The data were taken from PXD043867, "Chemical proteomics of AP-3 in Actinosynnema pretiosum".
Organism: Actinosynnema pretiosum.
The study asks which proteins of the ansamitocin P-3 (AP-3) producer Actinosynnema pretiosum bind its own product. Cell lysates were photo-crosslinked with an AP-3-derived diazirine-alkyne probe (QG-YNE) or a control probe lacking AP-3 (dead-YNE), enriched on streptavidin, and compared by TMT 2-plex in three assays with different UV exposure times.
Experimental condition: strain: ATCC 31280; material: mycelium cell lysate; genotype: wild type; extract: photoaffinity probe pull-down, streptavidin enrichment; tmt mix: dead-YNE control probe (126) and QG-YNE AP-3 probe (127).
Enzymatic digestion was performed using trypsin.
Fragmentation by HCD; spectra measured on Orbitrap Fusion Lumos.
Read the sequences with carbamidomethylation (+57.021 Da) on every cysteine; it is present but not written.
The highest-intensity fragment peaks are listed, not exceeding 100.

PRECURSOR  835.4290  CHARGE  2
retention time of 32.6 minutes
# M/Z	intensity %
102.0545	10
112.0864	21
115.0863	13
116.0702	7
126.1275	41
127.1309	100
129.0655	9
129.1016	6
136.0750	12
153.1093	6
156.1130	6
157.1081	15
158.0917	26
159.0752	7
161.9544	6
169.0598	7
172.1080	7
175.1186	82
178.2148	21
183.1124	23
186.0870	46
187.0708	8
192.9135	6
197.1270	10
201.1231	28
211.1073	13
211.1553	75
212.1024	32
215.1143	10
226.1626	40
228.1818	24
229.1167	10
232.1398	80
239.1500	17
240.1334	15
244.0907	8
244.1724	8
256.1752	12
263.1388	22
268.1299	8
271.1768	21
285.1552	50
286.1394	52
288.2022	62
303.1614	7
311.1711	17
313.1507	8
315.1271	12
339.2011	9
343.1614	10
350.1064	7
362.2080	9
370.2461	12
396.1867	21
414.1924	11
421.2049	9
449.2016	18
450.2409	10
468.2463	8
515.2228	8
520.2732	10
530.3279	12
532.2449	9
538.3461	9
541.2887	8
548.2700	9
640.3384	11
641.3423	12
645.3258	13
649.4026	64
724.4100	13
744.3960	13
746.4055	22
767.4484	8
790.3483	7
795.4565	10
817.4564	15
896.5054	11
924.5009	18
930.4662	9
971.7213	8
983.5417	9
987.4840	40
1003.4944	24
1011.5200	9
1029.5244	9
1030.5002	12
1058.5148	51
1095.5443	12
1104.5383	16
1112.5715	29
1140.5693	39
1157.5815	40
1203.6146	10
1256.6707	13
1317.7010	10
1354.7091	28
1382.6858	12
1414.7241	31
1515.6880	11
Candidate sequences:
#1 EVGQVVAGGEVLGAGDGR	0.99
Modified residues: none | Elemental formula: C69H116N22O26 | Calculated mass: 1668.8431 Da | Precursor mass error: +0.2 ppm | Intensity explained: 38% | Backbone bonds with an ion: 12 of 17 | Precursor neutral mass: 1668.843 Da | Order taken from the database: E1-V2, G9-E10, G13-D16
Identified fragments:
  175.12 y1
  232.14 y2
  286.14 b3
  1058.51 y12
  285.16 VGQ internal
  186.09 AGG internal
  1157.58 y13
  987.48 y11
  1140.57 y13-NH3
  201.12 a2
  158.09 y1-NH3
  112.09 immonium R-NH3
  396.19 b4-H2O
  157.11 y1-H2O
  211.11 b2-H2O
  744.40 y8
  645.33 y7
  1256.67 y14
  315.13 AGGE internal
  414.19 b4
  343.16 GGEV internal
  102.05 a1
  215.11 y2-NH3
  229.12 b2
  532.24 y6
  930.47 y10
  244.09 GGE internal
  268.13 b3-H2O
  515.22 y6-NH3
Likely interfering peptide: RVPNVTGAESELEIR (2+, m/z 835.45): b2 256.18, y2 288.20, y4 530.33, b7 724.41, y6 746.41, y9 1003.49, b10 1011.52, y11 1203.61, b13 1382.69